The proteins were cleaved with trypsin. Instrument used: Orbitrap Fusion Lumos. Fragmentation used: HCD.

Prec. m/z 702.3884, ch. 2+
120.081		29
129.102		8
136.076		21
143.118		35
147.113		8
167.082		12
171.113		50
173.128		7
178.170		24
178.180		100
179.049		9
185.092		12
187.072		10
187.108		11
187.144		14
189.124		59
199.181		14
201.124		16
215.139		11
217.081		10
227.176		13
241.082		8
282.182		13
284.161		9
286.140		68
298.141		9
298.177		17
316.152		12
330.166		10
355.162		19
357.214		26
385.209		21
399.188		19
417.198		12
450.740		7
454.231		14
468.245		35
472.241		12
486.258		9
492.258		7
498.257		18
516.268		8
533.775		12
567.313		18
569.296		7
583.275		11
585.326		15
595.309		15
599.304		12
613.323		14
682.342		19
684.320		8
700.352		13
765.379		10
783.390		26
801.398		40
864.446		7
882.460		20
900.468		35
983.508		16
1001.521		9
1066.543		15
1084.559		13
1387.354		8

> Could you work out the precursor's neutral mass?
Mass (neutral) 1402.762 Da, computed as (m/z − 1.00728) × 2.

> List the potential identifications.
VADVSISEVTTLLG
Conf.: 99%

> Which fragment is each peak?
a2 at 143.12, b2 at 171.11, y2 at 189.12, b3 at 286.14, int. SEV-H2O at 298.14, int. SEV at 316.15, int. ISE at 330.17, a4 at 357.21, b4 at 385.21, int. SISE at 417.20, b5-H2O at 454.23, b5 at 472.24, b6-H2O at 567.31, b6 at 585.33, b8-H2O at 783.39, b8 at 801.40, b9-H2O at 882.46, b9 at 900.47, b10-H2O at 983.51, b10 at 1001.52, b11-H2O at 1084.56

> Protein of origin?
Microtubule-associated protein 2 (Map2, P20357, Mus musculus), residues 378 to 391.